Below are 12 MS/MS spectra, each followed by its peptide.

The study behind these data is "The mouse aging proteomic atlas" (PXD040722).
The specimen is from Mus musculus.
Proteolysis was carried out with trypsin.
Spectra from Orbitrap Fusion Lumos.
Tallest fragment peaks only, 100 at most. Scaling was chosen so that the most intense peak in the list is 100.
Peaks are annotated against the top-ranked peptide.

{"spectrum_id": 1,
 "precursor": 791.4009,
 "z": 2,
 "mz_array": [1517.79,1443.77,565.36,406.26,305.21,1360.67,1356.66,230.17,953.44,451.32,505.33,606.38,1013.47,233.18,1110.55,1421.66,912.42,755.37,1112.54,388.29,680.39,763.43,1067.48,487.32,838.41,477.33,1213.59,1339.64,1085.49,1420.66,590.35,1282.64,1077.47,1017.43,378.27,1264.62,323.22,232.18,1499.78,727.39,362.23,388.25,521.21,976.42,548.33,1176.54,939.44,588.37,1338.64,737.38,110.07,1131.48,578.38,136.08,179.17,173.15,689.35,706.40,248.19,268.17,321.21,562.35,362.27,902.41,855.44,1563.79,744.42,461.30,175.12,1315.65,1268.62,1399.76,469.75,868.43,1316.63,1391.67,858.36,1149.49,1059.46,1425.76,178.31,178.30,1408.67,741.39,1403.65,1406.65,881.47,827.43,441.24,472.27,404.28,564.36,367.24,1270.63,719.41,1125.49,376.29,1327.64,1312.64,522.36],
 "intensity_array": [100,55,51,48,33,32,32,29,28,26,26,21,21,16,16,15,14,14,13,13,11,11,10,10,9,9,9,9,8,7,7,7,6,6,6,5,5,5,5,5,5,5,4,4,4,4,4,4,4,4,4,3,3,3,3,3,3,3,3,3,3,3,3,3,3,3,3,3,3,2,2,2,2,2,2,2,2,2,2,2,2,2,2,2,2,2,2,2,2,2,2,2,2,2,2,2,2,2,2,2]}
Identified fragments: y1 +K[+304.2071] 451.32, y2 +N 565.36, y3 +D 680.39, y4 +M[+15.9949] 827.43, y5 +C[+45.9877] 976.42, y6 +T 1077.47, y7 +V 1176.54, b1 +[+304.2071]-T 406.26, b2 +V 505.33, b3 +T 606.38, b4 +C[+45.9877] 755.37, b5 +M[+15.9949] 902.41, b6 +D 1017.43, b7 +N 1131.48, y2-NH3 548.33, y4-CH4SO 763.43, y5-CH4SO 912.42, y6-CH4SO 1013.47, y6-H2O 1059.46, y7-CH4SO 1112.54, b2-H2O 487.32, b3-H2O 588.37, b5-CH4SO 838.41, b6-CH4SO 953.44, b7-CH4SO 1067.48, a1 378.27, a2 477.33, a3 578.38, cleaved tag 305.21
Match: [+304.2071]-TVTC[+45.9877]M[+15.9949]DNK[+304.2071]
Certainty: 0.90
Observed mass: 1580.787 Da

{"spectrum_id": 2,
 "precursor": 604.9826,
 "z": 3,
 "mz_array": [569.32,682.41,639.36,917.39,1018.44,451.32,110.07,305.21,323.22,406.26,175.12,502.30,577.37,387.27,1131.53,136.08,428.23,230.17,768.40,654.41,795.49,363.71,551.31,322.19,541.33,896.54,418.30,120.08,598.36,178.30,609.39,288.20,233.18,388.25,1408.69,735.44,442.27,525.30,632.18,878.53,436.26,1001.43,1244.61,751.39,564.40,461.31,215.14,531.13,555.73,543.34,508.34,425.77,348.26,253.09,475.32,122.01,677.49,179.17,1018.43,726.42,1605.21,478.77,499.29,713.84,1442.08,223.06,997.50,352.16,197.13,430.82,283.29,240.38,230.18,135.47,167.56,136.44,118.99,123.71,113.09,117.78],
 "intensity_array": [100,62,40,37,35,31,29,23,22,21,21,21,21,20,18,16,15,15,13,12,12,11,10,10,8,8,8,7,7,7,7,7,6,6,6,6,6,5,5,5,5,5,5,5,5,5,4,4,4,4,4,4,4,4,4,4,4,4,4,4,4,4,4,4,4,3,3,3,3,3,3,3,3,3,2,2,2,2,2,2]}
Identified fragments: y1 +R 175.12, y2 +L 288.20, y3 +V 387.27, y4 +D 502.30, y5 +H 639.36, y6 +E 768.40, y7 +C[+45.9877] 917.39, y8 +T 1018.44, y9 +L 1131.53, y10 +I 1244.61, b1 +[+304.2071]-T 406.26, b2 +Y 569.32, b3 +I 682.41, b4 +L 795.49, b5 +T 896.54, b9 2+ 713.84, b2-H2O 551.31, b5-H2O 878.53, a2 541.33, a3 654.41, int LT-H2O 197.13, int LT 215.14, int HD 253.09, int HDV 352.16, int C[+45.9877]EHD 531.13, immonium H 110.07, immonium Y 136.08, cleaved tag 305.21
Match: [+304.2071]-TYILTC[+45.9877]EHDVLR
Certainty: 0.90
Observed mass: 1811.926 Da

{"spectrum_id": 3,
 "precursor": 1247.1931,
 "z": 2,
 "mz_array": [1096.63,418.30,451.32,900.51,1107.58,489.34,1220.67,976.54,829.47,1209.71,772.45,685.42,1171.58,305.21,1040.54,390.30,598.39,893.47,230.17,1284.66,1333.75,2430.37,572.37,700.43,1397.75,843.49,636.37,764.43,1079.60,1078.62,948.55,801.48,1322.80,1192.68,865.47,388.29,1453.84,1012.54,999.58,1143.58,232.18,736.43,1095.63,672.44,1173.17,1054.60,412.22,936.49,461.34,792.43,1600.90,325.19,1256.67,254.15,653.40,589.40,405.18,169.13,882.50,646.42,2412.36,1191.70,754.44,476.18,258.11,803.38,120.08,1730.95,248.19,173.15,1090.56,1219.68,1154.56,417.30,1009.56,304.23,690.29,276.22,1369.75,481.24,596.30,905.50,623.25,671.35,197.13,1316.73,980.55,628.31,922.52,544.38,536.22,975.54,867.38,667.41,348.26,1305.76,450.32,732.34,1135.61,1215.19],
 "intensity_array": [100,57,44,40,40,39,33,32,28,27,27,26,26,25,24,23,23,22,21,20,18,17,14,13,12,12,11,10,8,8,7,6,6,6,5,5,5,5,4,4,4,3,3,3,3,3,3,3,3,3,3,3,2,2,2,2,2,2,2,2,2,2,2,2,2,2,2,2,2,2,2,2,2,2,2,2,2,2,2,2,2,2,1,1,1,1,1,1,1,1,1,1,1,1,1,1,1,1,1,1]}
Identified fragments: y1 +K[TMTpro] 451.32, y2 +F 598.39, y3 +S 685.42, y4 +S 772.45, y5 +A 843.49, y6 +G 900.51, y7 +V 999.58, y8 +P 1096.63, y9 +L 1209.71, y10 +I 1322.80, y11 +M 1453.84, y12 +F 1600.90, y13 2+ +E 865.47, b1 +[TMTpro]-L 418.30, b2 +A 489.34, b3 +M[Oxidation] 636.37, b4 +Q 764.43, b5 +E 893.47, b6 +F 1040.54, b7 +M 1171.58, b8 +I 1284.66, b9 +L 1397.75, y3-H2O 667.41, y4-H2O 754.44, y6-H2O 882.50, y8-H2O 1078.62, y8-NH3 1079.60, y9-H2O 1191.70, y9-NH3 1192.68, y10-NH3 1305.76, b3-CH4SO 572.37, b4-CH4SO 700.43, b5-CH4SO 829.47, b6-CH4SO 976.54, b7-CH4SO 1107.58, b7-NH3 1154.56, b8-CH4SO 1220.67, b9-CH4SO 1333.75, a1 390.30, a2 461.34, a4 736.43, a6 1012.54, a7 1143.58, a8 1256.67, a9 1369.75, precursor-CH4SO 2+ 1215.19, int PV-CO 169.13, int PV 197.13, int PVG 254.15, int QE 258.11, int PVGA 325.19, int QEF 405.18, int PVGAS 412.22, int AM[Oxidation]QE 476.18, int QEFM 536.22, immonium F 120.08, cleaved tag 305.21
Match: [TMTpro]-LAM[Oxidation]QEFMILPVGASSFK[TMTpro]
Certainty: 0.99
Mods: a TMTpro tag on the N-terminus, oxidation on M3 and a TMTpro tag on K17; Share of listed intensity explained: 87%; Backbone bonds with an ion: 16 of 16; Observed mass: 2492.372 Da

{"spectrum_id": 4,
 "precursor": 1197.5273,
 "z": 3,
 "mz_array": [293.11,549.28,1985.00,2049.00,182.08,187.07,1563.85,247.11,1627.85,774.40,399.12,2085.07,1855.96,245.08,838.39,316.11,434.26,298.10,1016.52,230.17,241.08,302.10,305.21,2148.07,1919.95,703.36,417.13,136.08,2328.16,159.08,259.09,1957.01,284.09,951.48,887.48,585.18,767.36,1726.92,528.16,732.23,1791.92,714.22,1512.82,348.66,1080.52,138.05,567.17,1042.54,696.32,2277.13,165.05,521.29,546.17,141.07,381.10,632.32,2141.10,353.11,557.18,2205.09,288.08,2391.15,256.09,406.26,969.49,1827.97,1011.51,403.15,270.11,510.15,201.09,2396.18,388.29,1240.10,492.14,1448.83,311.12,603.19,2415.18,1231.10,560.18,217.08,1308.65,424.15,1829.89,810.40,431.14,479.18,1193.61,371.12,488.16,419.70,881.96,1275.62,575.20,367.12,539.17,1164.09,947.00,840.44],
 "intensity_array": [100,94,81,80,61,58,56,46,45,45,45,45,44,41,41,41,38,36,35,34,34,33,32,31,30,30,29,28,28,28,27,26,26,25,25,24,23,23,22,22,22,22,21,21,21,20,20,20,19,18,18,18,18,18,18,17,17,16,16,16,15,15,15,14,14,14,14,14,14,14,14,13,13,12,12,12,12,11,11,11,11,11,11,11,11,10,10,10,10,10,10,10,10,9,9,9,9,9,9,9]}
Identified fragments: y1 +Y 182.08, y2 +E 311.12, b1 +[TMTpro]-E 434.26, b2 +D 549.28, b3 +M[Oxidation] 696.32, b4 +A 767.36, b5 +A 838.39, b6 +L 951.48, b7 +E 1080.52, b8 +K[TMTpro] 1512.82, b9 +D 1627.85, b11 +YE 1919.95, b12 +E 2049.00, b13 +V 2148.07, b14 +G 2205.09, b16 +AD 2391.15, y2-H2O 293.11, y4-H2O 479.18, b3-CH4SO 632.32, b4-CH4SO 703.36, b5-CH4SO 774.40, b6-CH4SO 887.48, b7-CH4SO 1016.52, b8-CH4SO 1448.83, b9-CH4SO 1563.85, b10-CH4SO 1726.92, b11-CH4SO 1855.96, b12-CH4SO 1985.00, b14-CH4SO 2141.10, a1 406.26, a2 521.29, a5 810.40, int EGD-H2O 284.09, int GDD 288.08, int EGE-H2O 298.10, int EGD 302.10, int EGE 316.11, int DSAE 403.15, int EGDD 417.13, int DEGE 431.14, int EK[TMTpro]DY 840.44, immonium Y 136.08, cleaved tag 305.21
Match: [TMTpro]-EDM[Oxidation]AALEK[TMTpro]DYEEVGADSAEGDDEGEEY
Certainty: 0.99
Mods: a TMTpro tag on the N-terminus, oxidation on M3 and a TMTpro tag on K8; Share of listed intensity explained: 56%; Backbone bonds with an ion: 16 of 26; Observed mass: 3589.560 Da

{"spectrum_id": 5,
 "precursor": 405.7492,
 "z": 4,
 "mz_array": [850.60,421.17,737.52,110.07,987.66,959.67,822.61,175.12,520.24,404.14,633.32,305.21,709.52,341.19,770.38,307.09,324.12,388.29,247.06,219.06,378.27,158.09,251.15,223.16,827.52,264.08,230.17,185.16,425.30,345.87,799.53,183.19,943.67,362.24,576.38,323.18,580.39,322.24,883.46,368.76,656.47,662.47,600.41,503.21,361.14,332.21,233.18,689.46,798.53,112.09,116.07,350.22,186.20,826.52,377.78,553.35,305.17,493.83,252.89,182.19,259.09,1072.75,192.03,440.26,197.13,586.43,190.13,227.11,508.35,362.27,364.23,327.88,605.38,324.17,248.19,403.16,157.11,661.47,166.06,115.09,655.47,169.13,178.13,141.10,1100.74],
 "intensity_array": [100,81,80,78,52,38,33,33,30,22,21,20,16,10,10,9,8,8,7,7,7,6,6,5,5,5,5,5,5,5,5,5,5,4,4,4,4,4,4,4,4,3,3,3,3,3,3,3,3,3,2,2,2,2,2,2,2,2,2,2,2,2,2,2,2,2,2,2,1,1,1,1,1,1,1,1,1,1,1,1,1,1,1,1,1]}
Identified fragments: y1 +R 175.12, y2 +C[+45.9877] 324.12, y3 +P 421.17, y4 +V 520.24, y5 +L 633.32, y6 +H 770.38, y7 +I 883.46, b1 +[+304.2071]-K[+304.2071] 737.52, b2 +I 850.60, b3 +H 987.66, b4 +L 1100.74, b5 2+ +V 600.41, y1-H2O 157.11, y1-NH3 158.09, y2-NH3 307.09, y3-H2O 403.16, y3-NH3 404.14, y4-NH3 503.21, a1 709.52, a2 822.61, a3 959.67, a4 1072.75, int VP-CO 169.13, int VP 197.13, int PC[+45.9877]-CO 219.06, int IH-CO 223.16, int PC[+45.9877] 247.06, int IH 251.15, int HLV 350.22, int IHL 364.23, immonium H 110.07, immonium R-NH3 112.09, cleaved tag 305.21
Match: [+304.2071]-K[+304.2071]IHLVPC[+45.9877]R
Certainty: 0.90
Observed mass: 1618.968 Da

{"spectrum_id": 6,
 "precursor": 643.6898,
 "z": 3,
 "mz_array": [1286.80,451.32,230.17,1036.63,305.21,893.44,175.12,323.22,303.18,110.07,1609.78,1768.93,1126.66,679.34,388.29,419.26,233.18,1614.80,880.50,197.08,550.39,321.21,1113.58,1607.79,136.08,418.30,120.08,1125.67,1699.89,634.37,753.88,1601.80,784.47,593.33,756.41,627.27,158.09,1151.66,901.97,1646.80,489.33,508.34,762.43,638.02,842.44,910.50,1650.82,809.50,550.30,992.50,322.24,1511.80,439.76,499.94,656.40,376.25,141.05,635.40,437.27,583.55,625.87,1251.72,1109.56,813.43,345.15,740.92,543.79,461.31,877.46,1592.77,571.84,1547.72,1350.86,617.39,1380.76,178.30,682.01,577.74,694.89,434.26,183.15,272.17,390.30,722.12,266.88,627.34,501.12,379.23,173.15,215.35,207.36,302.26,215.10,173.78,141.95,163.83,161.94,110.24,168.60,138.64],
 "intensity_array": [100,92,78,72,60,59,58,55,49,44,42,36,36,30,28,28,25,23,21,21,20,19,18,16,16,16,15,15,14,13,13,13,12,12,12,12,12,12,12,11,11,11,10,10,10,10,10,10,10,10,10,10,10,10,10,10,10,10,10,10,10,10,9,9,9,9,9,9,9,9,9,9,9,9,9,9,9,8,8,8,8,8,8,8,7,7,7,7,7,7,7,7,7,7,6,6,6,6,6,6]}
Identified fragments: y1 +R 175.12, y4 +AMK[TMTpro] 809.50, y6 +VQ 1036.63, y7 +D 1151.66, y8 2+ +V 625.87, b1 +[TMTpro]-N 419.26, b2 +M 550.30, b3 +E 679.34, b5 +VD 893.44, b6 +V 992.50, y1-NH3 158.09, cleaved tag 305.21
Match: [TMTpro]-NMEVDVQAMK[TMTpro]R
Certainty: 0.99
Mods: a TMTpro tag on the N-terminus and a TMTpro tag on K10; Share of listed intensity explained: 21%; Backbone bonds with an ion: 8 of 10; Observed mass: 1928.048 Da

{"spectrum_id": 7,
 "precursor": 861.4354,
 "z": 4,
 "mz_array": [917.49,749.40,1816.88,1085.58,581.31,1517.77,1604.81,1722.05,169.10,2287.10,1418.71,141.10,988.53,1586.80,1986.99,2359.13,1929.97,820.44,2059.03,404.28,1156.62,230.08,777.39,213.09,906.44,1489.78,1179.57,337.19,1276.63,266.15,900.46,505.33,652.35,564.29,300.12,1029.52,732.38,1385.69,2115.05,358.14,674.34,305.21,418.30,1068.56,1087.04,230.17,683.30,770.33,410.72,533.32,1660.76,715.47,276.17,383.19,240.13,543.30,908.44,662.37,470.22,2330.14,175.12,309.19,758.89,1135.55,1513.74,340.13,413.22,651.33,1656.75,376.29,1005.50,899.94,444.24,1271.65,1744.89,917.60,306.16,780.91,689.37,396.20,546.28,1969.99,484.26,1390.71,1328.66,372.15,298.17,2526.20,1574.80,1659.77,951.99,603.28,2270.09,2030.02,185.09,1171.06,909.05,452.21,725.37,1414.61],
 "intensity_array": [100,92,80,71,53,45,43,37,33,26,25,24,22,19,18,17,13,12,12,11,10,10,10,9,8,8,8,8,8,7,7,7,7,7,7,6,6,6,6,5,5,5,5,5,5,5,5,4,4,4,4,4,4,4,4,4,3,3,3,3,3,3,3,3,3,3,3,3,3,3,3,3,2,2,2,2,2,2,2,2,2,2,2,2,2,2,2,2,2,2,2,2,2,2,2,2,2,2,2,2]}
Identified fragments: y1 +R 175.12, y2 +T 276.17, y3 +H 413.22, y4 +A 484.26, y5 +P 581.31, y6 +A 652.35, y7 +P 749.40, y8 +A 820.44, y8 2+ 410.72, y9 +P 917.49, y10 +A 988.53, y11 +P 1085.58, y11 2+ 543.30, y12 +A 1156.62, y13 +D 1271.65, y14 +G 1328.66, y15 +G 1385.69, y17 +GA 1513.74, b1 +[TMTpro]-V 404.28, b2 +E 533.32, b3 +E 662.37, b4 +D 777.39, b5 +E 906.44, b6 +V 1005.50, b8 +RD 1276.63, b9 2+ +A 674.34, b10 +A 1418.71, b11 +V 1517.77, b12 +S 1604.81, b14 +PD 1816.88, b15 +L 1929.97, b16 +G 1986.99, b17 2+ +A 1029.52, b18 +G 2115.05, b20 +GD 2287.10, b21 2+ +A 1179.57, y3-NH3 396.20, y5-NH3 564.29, y7-NH3 732.38, y9-NH3 900.46, y11-NH3 1068.56, b12-H2O 1586.80, b14-H2O 2+ 899.94, b20-NH3 2+ 1135.55, b21-NH3 2+ 1171.06, a1 376.29, a2 505.33, a10 1390.71, a11 1489.78, int AP-CO 141.10, int AP 169.10, int SP 185.09, int PD 213.09, int GGD 230.08, int APA 240.13, int PAP 266.15, int SPD 300.12, int PAH 306.16, int APAP 337.19, int PDLG 383.19, cleaved tag 305.21
Match: [TMTpro]-VEEDEVRDAAVSPDLGAGGDAPAPAPAPAHTR
Certainty: 0.99
Mods: a TMTpro tag on the N-terminus; Share of listed intensity explained: 84%; Backbone bonds with an ion: 29 of 31; Observed mass: 3441.712 Da

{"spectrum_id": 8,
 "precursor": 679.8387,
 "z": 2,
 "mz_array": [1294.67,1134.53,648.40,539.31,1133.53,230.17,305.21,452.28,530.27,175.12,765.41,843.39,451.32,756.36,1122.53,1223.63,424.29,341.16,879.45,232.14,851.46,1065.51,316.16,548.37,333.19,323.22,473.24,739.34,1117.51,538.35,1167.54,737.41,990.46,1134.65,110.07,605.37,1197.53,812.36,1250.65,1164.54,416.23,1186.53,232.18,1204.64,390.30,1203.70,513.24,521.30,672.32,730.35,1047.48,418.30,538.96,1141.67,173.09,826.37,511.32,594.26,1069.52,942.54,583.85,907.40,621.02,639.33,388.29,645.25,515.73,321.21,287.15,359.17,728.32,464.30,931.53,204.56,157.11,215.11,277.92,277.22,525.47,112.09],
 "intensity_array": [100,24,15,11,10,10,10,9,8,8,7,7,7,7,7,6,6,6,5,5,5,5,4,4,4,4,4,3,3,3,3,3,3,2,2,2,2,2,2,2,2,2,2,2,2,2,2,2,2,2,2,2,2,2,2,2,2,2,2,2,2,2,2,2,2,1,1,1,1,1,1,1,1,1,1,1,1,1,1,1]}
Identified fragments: y1 +R 175.12, y2 +G 232.14, y3 +T 333.19, y5 +NM[Oxidation] 594.26, y8 +SPE 907.40, b1 +[TMTpro]-F 452.28, b2 +S 539.31, b4 +PE 765.41, b5 +N 879.45, y1-H2O 157.11, y2-NH3 215.11, y3-NH3 316.16, y4-CH4SO 416.23, y5-CH4SO 530.27, y7-CH4SO 756.36, y8-CH4SO 843.39, b2-H2O 521.30, b8-NH3 1167.54, a1 424.29, a2 511.32, a4 737.41, a5 851.46, immonium R-NH3 112.09, cleaved tag 305.21
Match: [TMTpro]-FSPENM[Oxidation]TGR
Certainty: 0.99
Mods: a TMTpro tag on the N-terminus and oxidation on M6; Share of listed intensity explained: 29%; Backbone bonds with an ion: 7 of 8; Observed mass: 1357.663 Da

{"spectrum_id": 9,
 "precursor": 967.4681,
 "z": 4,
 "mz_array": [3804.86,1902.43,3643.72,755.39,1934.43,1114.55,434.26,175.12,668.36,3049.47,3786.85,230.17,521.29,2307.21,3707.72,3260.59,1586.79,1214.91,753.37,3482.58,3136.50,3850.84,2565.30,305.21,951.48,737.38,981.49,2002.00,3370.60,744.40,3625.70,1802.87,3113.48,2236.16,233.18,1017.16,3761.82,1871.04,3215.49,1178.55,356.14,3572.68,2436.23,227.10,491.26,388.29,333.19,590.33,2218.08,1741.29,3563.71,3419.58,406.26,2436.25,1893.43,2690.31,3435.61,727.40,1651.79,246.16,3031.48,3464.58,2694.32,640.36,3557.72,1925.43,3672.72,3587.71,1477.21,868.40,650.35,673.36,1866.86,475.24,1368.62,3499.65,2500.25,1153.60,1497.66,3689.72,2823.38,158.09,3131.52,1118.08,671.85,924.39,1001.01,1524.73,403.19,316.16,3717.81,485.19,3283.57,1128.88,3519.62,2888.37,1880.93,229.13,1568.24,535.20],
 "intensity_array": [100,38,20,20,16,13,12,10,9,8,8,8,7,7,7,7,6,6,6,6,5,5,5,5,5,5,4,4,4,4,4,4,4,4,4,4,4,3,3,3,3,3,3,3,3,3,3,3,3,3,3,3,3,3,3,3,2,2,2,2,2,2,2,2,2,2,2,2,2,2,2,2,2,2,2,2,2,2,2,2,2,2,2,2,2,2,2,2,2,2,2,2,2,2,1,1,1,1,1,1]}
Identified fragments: y1 +R 175.12, y2 +A 246.16, y3 +S 333.19, y5 +AS 491.26, y6 +V 590.33, y12 1178.55, y19 1866.86, b1 +[TMTpro]-E 434.26, b2 +S 521.29, b3 +F 668.36, b4 +S 755.39, b6 +PE 981.49, b9 +EEE 1368.62, b10 +E 1497.66, b12 2+ +AK[TMTpro] 1001.01, y1-NH3 158.09, y2-NH3 229.13, y3-NH3 316.16, y4-NH3 403.19, y7-CH4SO 673.36, y8-CH4SO 744.40, y12-CH4SO 1114.55, y17-CH4SO 1586.79, y19-CH4SO 1802.87, b3-H2O 650.35, b4-H2O 737.38, b24-NH3 3113.48, b29-CH4SO 3557.72, a1 406.26, a3 640.36, a4 727.40, int PEE 356.14, int PEEE 485.19, cleaved tag 305.21
Match: [TMTpro]-ESFSPEEEEEAK[TMTpro]SEGTSARPGSEAM[Oxidation]VASSAR
Certainty: 0.90
Mods: a TMTpro tag on the N-terminus, a TMTpro tag on K12 and oxidation on M25; Share of listed intensity explained: 28%; Backbone bonds with an ion: 14 of 30; Observed mass: 3865.843 Da

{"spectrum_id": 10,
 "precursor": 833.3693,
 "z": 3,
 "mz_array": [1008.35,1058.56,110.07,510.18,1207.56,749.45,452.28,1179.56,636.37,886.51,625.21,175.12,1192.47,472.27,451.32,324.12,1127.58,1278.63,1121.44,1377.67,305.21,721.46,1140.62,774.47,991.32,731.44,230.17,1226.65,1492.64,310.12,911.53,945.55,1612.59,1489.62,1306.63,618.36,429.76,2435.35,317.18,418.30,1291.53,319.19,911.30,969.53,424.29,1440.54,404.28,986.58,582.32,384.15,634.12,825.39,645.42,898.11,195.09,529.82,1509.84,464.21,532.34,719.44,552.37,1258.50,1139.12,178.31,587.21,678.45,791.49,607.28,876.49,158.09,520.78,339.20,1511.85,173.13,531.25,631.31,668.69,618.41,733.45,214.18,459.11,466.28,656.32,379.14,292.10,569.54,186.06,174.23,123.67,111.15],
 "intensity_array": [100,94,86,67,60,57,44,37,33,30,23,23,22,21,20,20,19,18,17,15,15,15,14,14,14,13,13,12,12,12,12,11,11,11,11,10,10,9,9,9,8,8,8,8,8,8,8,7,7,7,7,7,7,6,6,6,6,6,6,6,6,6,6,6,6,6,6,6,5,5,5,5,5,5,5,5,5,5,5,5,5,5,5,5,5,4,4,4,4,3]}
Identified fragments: y1 +R 175.12, y2 +C[+45.9877] 324.12, y4 +GE 510.18, y5 +D 625.21, y8 +NGD 911.30, y9 +P 1008.35, y10 +L 1121.44, y11 +A 1192.47, y12 +V 1291.53, y13 +C[+45.9877] 1440.54, y15 +GD 1612.59, b1 +[+304.2071]-F 452.28, b3 +PS 636.37, b4 +L 749.45, b5 +H 886.51, b6 2+ +G 472.27, b7 +D 1058.56, b8 +C[+45.9877] 1207.56, b9 +V 1306.63, b10 +A 1377.67, y1-NH3 158.09, y9-NH3 991.32, b3-H2O 618.36, b4-H2O 731.44, b7-H2O 2+ 520.78, a1 424.29, a4 721.46, a8 1179.56, a9 1278.63, int HG 195.09, int HGD 310.12, int PNGD 384.15, int HGDC[+45.9877] 459.11, int PSLHGD 607.28, immonium H 110.07, cleaved tag 305.21
Match: [+304.2071]-FPSLHGDC[+45.9877]VALPNGDDGEC[+45.9877]R
Certainty: 0.90
Observed mass: 2497.086 Da

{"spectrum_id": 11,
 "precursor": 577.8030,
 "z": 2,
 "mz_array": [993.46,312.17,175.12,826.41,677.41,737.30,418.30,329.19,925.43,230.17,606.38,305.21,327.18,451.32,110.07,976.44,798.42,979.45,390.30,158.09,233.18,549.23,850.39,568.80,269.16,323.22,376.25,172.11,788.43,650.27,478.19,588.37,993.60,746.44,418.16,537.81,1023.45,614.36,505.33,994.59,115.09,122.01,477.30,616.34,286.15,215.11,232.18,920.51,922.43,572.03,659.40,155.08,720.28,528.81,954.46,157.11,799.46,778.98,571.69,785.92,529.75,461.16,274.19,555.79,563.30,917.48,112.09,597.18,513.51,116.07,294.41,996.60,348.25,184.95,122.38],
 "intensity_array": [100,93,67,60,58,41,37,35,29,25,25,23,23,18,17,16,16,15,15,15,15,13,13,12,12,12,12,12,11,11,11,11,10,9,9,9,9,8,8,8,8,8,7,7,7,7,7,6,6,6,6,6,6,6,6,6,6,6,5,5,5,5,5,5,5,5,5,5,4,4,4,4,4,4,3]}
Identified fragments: y1 +R 175.12, y3 +PG 329.19, y4 +C[+45.9877] 478.19, y5 +A 549.23, y6 +T 650.27, y7 +S 737.30, b1 +[+304.2071]-L 418.30, b2 +S 505.33, b3 +T 606.38, b4 +A 677.41, b5 +C[+45.9877] 826.41, y1-H2O 157.11, y1-NH3 158.09, y2-NH3 215.11, y3-NH3 312.17, y4-NH3 461.16, y7-NH3 720.28, b3-H2O 588.37, b4-H2O 659.40, a1 390.30, a5 798.42, precursor-H2O 2+ 568.80, int PG 155.08, immonium R-NH3 112.09, cleaved tag 305.21
Match: [+304.2071]-LSTAC[+45.9877]PGR
Certainty: 0.90
Observed mass: 1153.591 Da

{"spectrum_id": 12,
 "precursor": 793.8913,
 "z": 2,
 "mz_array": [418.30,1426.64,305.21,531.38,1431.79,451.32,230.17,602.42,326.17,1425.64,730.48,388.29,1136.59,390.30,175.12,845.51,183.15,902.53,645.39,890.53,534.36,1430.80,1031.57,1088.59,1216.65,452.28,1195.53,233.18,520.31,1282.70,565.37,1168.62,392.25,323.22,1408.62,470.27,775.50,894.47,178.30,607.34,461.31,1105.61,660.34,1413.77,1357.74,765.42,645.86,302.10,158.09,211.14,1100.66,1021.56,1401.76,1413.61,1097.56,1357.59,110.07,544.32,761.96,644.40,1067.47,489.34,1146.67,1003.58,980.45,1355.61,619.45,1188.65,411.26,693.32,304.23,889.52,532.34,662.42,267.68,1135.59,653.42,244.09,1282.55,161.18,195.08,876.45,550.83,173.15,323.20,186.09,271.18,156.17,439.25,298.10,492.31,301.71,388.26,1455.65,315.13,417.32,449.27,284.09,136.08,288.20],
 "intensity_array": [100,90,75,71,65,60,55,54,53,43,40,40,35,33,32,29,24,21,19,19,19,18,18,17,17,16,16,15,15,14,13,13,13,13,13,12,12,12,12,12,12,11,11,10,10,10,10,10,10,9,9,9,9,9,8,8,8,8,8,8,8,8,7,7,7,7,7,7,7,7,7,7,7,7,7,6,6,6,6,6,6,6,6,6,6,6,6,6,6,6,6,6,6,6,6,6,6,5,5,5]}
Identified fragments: y1 +R 175.12, y2 +L 288.20, y4 +QQ 544.32, y5 +C[+45.9877] 693.32, y7 +WT 980.45, y8 +S 1067.47, y10 +GA 1195.53, b1 +[+304.2071]-S 392.25, b2 +G 449.27, b3 +A 520.31, b4 +S 607.34, b6 +WT 894.47, y1-NH3 158.09, y2-NH3 271.18, b6-H2O 876.45, b9-NH3 1282.55, a3 492.31, cleaved tag 305.21
Match: [+304.2071]-SGASWTC[+45.9877]QQLR
Certainty: 0.90
Observed mass: 1585.768 Da